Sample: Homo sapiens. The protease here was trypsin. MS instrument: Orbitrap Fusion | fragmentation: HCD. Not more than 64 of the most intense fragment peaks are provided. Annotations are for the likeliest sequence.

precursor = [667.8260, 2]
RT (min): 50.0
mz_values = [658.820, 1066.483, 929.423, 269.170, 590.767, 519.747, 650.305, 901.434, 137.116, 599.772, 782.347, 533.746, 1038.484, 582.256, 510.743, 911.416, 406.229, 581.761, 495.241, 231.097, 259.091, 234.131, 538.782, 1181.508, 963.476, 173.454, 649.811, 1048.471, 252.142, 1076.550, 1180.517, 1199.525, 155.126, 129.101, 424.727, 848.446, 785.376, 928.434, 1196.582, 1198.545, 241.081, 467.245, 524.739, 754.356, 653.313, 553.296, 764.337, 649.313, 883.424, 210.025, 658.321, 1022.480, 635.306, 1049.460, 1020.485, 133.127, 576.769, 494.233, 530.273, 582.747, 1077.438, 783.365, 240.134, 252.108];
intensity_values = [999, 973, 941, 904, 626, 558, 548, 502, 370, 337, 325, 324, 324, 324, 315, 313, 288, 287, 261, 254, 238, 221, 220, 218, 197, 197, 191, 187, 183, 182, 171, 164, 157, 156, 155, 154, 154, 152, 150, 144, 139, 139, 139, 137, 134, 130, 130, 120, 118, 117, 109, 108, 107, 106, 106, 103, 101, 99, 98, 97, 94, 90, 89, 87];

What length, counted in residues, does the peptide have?
Residues: 10.

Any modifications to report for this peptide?
Yes, a heavy SILAC label on R5 and a heavy SILAC label on K10.

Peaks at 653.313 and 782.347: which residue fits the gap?
A residue mass of 129.043, that of glutamate (E), matches the observed gap of 129.034.

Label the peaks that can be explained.
137.116 y1-H2O | 155.126 y1 | 231.097 a2 | 241.081 b2-H2O | 252.108 int HN | 252.142 y2-NH3 | 259.091 b2 | 269.170 y2 | 406.229 y3 | 424.727 y6++ | 524.739 b8-H2O++ | 530.273 y8-NH3++ | 533.746 b8++ | 538.782 y8++ | 553.296 y4 | 581.761 b9-H2O++ | 582.256 b9-NH3++ | 590.767 b9++ | 635.306 b5-H2O | 653.313 b5 | 658.820 precursor-H2O++ | 754.356 a6 | 764.337 b6-H2O | 782.347 b6 | 848.446 y6 | 911.416 b7-H2O | 929.423 b7 | 963.476 y7 | 1038.484 a8 | 1048.471 b8-H2O | 1049.460 b8-NH3 | 1066.483 b8 | 1076.550 y8 | 1180.517 b9

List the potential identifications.
EEIDR[Label:13C(6)15N(4)]EFHNK[Label:13C(6)15N(2)] [99%]

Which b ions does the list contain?
b2, b5, b6, b7, b8 and b9.

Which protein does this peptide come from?
Protein LSM14 homolog A (LSM14A, Q8ND56), residues 308 to 317.

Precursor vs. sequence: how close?
theoretical_mz=667.8263; error=-0.5 ppm.

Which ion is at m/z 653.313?
The peak at m/z 653.313 is b5: the first 5 residues (EEIDR), charge 1+.